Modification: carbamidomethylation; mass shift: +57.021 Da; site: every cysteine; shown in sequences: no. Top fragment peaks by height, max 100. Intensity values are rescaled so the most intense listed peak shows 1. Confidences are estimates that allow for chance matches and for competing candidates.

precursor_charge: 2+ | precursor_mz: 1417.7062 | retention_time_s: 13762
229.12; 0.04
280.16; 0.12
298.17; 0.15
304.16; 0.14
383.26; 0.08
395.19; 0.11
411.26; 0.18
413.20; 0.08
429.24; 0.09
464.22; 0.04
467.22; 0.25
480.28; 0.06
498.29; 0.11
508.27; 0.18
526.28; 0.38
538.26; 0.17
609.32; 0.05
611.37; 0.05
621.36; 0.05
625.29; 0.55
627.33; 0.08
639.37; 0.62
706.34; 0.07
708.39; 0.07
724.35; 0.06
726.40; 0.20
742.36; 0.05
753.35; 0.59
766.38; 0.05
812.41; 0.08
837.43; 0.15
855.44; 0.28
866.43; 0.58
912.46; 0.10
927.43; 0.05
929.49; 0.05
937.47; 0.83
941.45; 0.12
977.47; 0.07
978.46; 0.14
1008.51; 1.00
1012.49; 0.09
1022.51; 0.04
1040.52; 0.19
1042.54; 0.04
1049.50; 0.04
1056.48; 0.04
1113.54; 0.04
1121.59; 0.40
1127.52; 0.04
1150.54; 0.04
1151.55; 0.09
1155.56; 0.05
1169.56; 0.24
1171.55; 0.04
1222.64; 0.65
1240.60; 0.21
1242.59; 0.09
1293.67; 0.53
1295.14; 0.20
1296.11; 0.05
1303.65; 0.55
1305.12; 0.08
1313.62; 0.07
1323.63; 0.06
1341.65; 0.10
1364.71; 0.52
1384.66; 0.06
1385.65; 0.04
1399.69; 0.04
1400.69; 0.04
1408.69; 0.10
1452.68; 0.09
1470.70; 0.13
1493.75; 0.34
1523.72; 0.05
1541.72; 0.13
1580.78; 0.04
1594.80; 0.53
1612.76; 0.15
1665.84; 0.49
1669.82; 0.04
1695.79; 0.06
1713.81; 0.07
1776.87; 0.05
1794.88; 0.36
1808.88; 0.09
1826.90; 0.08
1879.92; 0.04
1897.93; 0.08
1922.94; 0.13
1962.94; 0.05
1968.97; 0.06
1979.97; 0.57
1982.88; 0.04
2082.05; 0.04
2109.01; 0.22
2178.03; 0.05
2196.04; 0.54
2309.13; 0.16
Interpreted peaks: 304.16 -> y2 +ER; 467.22 -> y3 +Y; 538.26 -> y4 +A; 625.29 -> y5 +S; 753.35 -> y6 +Q; 866.43 -> y7 +L; 937.47 -> y8 +A; 1008.51 -> y9 +A; 1121.59 -> y10 +L; 1222.64 -> y11 +T; 1293.67 -> y12 +A; 1364.71 -> y13 +A; 1493.75 -> y14 +E; 1594.80 -> y15 +T; 1665.84 -> y16 +A; 1794.88 -> y17 +E; 1922.94 -> y18 +Q; 1979.97 -> y19 +G; 2109.01 -> y20 +E; 2196.04 -> y21 +S; 2309.13 -> y22 +L; 1303.65 -> y25²⁺ +PSL; 229.12 -> b2 +LD; 413.20 -> b4 +PS; 526.28 -> b5 +L; 639.37 -> b6 +L; 726.40 -> b7 +S; 855.44 -> b8 +E; 912.46 -> b9 +G; 1040.52 -> b10 +Q; 1169.56 -> b11 +E; 1240.60 -> b12 +A; 1341.65 -> b13 +T; 1470.70 -> b14 +E; 1541.72 -> b15 +A; 1612.76 -> b16 +A; 1713.81 -> b17 +T; 1826.90 -> b18 +L; 1897.93 -> b19 +A; 1968.97 -> b20 +A; 2082.05 -> b21 +L; 1776.87 -> y17-H2O; 1962.94 -> y19-NH3; 2178.03 -> y21-H2O; 1295.14 -> y25-NH3²⁺; 395.19 -> b4-H2O; 508.27 -> b5-H2O; 621.36 -> b6-H2O; 708.39 -> b7-H2O; 837.43 -> b8-H2O; 1022.51 -> b10-H2O; 1151.55 -> b11-H2O; 1323.63 -> b13-H2O; 1452.68 -> b14-H2O; 1523.72 -> b15-H2O; 1695.79 -> b17-H2O; 1808.88 -> b18-H2O; 1879.92 -> b19-H2O; 298.17 -> a3; 498.29 -> a5; 611.37 -> a6; 1408.69 -> p-H2O²⁺; 411.26 -> PSLL internal; 627.33 -> PSLLSE internal
Assignment: LDPSLLSEGQEATEAATLAALQSAYER - 0.99
Calculated monoisotopic mass: 2833.3981 Da
Bonds covered: 23 of 26
Residues the ladder does not order: L1-D2, P3-S4, E26-R27

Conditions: Enzyme: trypsin. The spectra come from Q Exactive, and fragmentation was by HCD.